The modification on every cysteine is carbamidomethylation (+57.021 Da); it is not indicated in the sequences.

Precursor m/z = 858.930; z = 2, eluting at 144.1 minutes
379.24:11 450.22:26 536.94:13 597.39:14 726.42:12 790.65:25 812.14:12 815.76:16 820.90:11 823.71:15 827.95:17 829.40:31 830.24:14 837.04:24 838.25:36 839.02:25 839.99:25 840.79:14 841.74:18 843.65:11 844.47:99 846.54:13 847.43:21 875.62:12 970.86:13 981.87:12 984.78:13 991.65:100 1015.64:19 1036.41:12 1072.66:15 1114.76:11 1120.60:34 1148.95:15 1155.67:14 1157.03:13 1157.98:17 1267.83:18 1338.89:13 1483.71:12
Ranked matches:
1) [+43.0058]-TYAAFEPALDYVVSK (confidence 40%)
Assigned peaks: y7 (823.71), y9 (991.65), y10 (1120.60), y11 (1267.83), y12 (1338.89), b3 (379.24), b4 (450.22), b5 (597.39), b6 (726.42), b13 (1483.71)

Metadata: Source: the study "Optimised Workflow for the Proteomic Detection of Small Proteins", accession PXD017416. Biological source: Bacillus subtilis subsp. subtilis str. 168. It compares small protein enrichment on small-pore solid phase material, alternative proteases to trypsin (Lys-C, Arg-C, chymotrypsin) and a proteogenomic search database, and applies the protocol to cells grown under 14 conditions. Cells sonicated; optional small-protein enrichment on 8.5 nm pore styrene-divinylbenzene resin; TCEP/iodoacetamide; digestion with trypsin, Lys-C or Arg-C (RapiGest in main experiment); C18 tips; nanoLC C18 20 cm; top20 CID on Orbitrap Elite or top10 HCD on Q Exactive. Sample details: strain: 168 trp+; material: cells; extract: Lys-C digest; method: LTQ Orbitrap Elite, CID. The protease used was trypsin. Peptides were fragmented with CID. Fragments were measured at unit resolution, so match them within 0.5 m/z.